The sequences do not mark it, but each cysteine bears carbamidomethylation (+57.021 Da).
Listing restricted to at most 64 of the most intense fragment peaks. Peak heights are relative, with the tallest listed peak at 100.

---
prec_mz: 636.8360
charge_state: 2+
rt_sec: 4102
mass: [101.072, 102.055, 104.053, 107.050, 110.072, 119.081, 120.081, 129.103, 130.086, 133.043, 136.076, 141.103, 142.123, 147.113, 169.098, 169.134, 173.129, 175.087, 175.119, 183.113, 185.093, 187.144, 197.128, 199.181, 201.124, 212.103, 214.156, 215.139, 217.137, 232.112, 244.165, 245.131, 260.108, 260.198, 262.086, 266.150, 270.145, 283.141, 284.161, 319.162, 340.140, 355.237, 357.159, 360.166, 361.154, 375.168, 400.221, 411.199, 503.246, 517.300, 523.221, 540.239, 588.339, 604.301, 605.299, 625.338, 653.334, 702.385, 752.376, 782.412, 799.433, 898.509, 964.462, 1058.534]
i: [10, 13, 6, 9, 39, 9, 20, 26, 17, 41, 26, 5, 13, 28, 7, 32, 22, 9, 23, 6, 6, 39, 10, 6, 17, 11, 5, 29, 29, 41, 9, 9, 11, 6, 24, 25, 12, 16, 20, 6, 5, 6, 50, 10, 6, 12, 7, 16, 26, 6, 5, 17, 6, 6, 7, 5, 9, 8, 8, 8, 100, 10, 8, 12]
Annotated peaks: 101.072 imm(Q), 102.055 imm(E), 129.103 y1-H2O, 130.086 y1-NH3, 133.043 imm(C(cam)), 147.113 y1, 187.144 a2, 197.128 b2-H2O, 215.139 b2, 260.198 y2, 283.141 int(PNA), 357.159 b3-H2O, 361.154 int(TCV), 375.168 b3, 400.221 y7++, 411.199 int(PNAQ), 517.300 y4, 540.239 int(PNAQE), 588.339 y5, 702.385 y6, 782.412 y7-NH3, 799.433 y7, 898.509 y8, 1058.534 y9
Putative peptide: ITCVPNAQELK
ID confidence: 99%
Other possibilities: none in contention
Modified residues: only the fixed ones; Molecular formula: C54H93N15O18S; Theoretical neutral mass: 1271.6544 Da; Share of listed intensity explained: 47%; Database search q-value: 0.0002; Protein match: Nucleolar GTP-binding protein 1 (nog-1, O44411); Location: 10-20; Taxon: Caenorhabditis elegans; Measured neutral mass: 1271.657 Da; Order taken from the database: I1-T2, Q8-E9

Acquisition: The study covers Caenorhabditis elegans and Homo sapiens. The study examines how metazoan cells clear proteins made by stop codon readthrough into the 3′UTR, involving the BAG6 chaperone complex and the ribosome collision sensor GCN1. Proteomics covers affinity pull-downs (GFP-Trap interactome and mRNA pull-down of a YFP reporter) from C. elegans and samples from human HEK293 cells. Protein digestion was performed with trypsin. Mass spectrometer: Q Exactive HF. Fragmentation method: HCD.